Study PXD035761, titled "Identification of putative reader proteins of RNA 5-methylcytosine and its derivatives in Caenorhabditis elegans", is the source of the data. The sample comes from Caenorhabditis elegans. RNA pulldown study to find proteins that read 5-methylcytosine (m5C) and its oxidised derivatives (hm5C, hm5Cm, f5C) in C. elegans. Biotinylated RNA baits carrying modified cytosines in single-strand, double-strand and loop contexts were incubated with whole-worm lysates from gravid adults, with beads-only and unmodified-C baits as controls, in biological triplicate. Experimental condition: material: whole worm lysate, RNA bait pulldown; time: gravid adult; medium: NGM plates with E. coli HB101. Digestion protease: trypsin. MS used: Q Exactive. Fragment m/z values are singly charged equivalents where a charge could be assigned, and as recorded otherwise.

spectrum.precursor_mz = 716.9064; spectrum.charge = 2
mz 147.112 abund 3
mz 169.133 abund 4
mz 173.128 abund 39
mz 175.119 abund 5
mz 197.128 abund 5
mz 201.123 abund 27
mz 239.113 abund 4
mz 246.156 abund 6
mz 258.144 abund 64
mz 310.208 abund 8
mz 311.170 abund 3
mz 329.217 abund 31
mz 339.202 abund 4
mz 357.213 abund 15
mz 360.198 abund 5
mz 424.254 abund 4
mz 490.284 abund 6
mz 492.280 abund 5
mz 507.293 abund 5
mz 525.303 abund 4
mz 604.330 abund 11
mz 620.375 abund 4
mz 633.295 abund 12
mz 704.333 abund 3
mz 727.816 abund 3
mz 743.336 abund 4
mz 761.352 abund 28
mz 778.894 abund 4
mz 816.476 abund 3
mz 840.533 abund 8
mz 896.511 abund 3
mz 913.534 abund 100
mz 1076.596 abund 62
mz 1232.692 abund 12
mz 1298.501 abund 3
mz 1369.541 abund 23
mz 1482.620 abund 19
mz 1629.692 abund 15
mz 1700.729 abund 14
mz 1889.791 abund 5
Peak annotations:
y1: 147.112
int PV-CO: 169.133
a2: 173.128
int PV: 197.128
b2: 201.123
b3: 258.144
a4: 329.217
b4-H2O: 339.202
b4: 357.213
int PVIN: 424.254
y4: 490.284
int PVINT: 525.303
y5: 604.330
y7: 816.476
y8-NH3: 896.511
y8: 913.534
y9: 1076.596
y11: 1232.692
Top hit: SLGVYPVINTIEK
Posterior probability: 0.99
Modified residues: none | Formula: C66H109N15O20 | Calculated mass: 1431.7973 Da | Mass error: +0.6 ppm | Bond coverage: 8 of 12 | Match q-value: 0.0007 | Protein match: Acetyl-CoA carboxylase (pod-2, H2L0M0) | Protein positions: 1429-1441 | Species: Caenorhabditis elegans